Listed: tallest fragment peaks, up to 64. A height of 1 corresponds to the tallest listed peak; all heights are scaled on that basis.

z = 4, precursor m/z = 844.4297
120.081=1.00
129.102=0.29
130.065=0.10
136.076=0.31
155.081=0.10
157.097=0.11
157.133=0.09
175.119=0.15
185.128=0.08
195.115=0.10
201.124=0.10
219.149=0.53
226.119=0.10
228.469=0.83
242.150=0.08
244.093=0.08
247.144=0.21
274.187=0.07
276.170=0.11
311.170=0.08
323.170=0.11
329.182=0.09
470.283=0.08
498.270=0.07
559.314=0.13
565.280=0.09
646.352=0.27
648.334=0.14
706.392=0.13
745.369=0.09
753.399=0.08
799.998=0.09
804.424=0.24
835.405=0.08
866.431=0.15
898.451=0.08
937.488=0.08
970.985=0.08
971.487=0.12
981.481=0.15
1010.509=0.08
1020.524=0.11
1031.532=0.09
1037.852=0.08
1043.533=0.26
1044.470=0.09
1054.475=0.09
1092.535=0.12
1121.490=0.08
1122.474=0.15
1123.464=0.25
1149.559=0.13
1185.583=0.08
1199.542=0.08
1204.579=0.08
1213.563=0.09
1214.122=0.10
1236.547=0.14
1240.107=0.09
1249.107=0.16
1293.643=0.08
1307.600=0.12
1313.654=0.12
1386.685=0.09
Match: FVADGIFKAELNEFLTRELAEDGYSGVEVR (90%)
PTMs: none; Formula: C152H232N38O49; Calculated monoisotopic mass: 3373.6830 Da; Mass error: +2.0 ppm; Share of listed intensity explained: 52%; Bond coverage: 12 of 29; Order not fixed by the main ion series: F1-V2, A3-I6, F7-K8, A9-L11, N12-E13, F14-T16, R17-E21, G23-Y24, G26-E28
Assignments: {"immonium F": 120.081, "internal GV-CO": 129.102, "immonium Y": 136.076, "internal GV": 157.097, "internal LA-CO": 157.133, "y1": 175.119, "internal LA": 185.128, "a2": 219.149, "internal NE": 244.093, "b2": 247.144, "y2": 274.187, "internal FK": 276.170, "internal KAE-H2O": 311.170, "internal KAE": 329.182, "y5": 559.314, "y6": 646.352, "y8": 866.431, "b16++": 898.451, "y17++": 970.985, "y17++ isotope": 971.487, "y9": 981.481, "y28+++": 1043.533, "y19++": 1092.535, "y21-H2O++": 1204.579, "y22-H2O++": 1240.107, "y22++": 1249.107, "y24++": 1386.685}

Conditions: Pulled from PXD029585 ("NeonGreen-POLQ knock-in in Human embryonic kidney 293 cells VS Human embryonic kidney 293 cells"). The analysed material came from Homo sapiens. The peptides come from proteins digested with trypsin. Acquisition details: instrument Orbitrap Exploris 480, fragmentation HCD.